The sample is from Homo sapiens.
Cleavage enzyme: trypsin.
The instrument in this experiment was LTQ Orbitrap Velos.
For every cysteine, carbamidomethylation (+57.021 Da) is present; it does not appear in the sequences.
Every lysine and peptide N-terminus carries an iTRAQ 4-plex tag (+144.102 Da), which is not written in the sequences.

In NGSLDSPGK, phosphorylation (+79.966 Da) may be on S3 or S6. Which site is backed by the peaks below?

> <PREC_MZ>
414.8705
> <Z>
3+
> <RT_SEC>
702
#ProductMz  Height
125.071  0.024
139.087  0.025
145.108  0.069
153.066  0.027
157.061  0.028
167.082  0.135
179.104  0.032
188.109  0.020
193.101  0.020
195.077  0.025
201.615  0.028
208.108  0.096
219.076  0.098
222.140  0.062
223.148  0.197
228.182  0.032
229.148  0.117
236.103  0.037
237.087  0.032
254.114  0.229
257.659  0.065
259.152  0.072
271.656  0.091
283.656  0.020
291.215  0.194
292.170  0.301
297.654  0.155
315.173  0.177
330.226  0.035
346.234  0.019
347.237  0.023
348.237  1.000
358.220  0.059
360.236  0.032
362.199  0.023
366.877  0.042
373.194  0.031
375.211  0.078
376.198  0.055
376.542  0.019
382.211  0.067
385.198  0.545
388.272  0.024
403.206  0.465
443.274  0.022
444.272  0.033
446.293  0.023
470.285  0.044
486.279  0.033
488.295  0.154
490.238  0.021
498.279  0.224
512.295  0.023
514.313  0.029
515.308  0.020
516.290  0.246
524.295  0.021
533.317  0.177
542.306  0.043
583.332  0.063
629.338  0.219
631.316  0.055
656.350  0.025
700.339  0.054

Compatible with b3 at 403.206, b4 at 516.290 and b5 at 631.316: S6. Not compatible: S3. It sits on S6: NGSLDS(+79.97)PGK.

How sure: almost certain, 99%
Fragment matches: 291.215 is y1 +K | 348.237 is y2 +G | 223.148 is y3 2+ +P | 259.152 is b1 +N | 403.206 is b3 +GS | 516.290 is b4 +L | 631.316 is b5 +D | 330.226 is y2-H2O | 514.313 is y4-H3PO4 | 257.659 is y4-H3PO4 2+ | 629.338 is y5-H3PO4 | 315.173 is y5-H3PO4 2+ | 385.198 is b3-H2O | 498.279 is b4-H2O | 700.339 is b6-H3PO4 | 375.211 is a3 | 488.295 is a4 | 382.211 is precursor-H3PO4 3+ | 145.108 is cleaved tag